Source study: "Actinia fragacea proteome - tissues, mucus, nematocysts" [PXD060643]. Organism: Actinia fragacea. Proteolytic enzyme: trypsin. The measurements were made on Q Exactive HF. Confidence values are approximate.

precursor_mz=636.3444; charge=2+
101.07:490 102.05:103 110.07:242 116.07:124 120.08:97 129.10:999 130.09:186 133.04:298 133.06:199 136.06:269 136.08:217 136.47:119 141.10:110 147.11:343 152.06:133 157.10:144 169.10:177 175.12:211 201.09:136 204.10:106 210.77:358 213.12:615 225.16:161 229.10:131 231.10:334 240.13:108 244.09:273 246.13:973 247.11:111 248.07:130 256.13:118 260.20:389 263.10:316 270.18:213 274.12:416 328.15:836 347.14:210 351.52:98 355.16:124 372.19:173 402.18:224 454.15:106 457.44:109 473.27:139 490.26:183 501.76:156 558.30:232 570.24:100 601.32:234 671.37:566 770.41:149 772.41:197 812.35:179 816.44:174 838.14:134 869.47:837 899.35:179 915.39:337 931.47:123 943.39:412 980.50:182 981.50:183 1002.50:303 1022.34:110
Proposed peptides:
1. GVIADSKPEDIK, 99%
Calculated monoisotopic mass: 1270.6769 Da; Share of listed intensity explained: 25%; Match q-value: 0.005; Protein match: Uncharacterized protein LOC116306284 isoform X1 (LOC116306284, A0A6P8IXN3); Protein positions: 257-268
Fragment matches:
ion	m/z
a(2)	129.10
b(7)	671.37
y(2)	260.20
y(1)	147.11
y(9)	1002.50
y(5)	601.32
y(10)^2	558.30
b(3)	270.18
y(1)-NH3	130.09
y(7)	816.44
y(9)^2	501.76
b(2)	157.10
y(8)	931.47
imm(E)	102.05